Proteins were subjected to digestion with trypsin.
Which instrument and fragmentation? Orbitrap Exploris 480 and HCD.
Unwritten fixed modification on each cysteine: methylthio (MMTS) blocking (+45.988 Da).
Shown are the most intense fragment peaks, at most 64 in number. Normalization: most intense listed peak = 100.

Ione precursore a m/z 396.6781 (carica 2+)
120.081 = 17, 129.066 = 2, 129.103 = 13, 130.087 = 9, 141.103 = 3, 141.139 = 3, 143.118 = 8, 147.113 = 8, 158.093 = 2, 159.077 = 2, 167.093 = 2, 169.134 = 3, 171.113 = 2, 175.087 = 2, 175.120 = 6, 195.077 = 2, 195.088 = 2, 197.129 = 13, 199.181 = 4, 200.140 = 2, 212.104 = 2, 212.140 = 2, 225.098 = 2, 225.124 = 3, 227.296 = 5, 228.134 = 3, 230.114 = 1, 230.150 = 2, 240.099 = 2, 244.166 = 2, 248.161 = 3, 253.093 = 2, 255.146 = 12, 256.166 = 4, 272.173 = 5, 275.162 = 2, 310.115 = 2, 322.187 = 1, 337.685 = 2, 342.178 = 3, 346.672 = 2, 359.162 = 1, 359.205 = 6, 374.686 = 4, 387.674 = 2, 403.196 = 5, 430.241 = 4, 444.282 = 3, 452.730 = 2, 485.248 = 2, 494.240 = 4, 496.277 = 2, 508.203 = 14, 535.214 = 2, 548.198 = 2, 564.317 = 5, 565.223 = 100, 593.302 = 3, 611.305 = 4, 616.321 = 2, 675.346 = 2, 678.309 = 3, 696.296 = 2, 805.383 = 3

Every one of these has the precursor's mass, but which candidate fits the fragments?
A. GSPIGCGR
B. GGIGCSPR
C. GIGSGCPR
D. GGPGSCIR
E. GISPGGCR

The peptide is GGIGCSPR (B). Matched ions (b and y): 1 for A, 7 for B, 5 for C, 3 for D and 3 for E.

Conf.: confident
Interpreted peaks:
143.12 → internal GI-CO
158.09 → y1-NH3
171.11 → internal GI
175.12 → y1
200.14 → a3
228.13 → b3
255.15 → y2-NH3
272.17 → y2
342.18 → y3-NH3
359.16 → y7-H2O^2
359.21 → y3
387.67 → precursor-H2O^2
508.20 → y4
548.20 → y5-NH3
565.22 → y5
678.31 → y6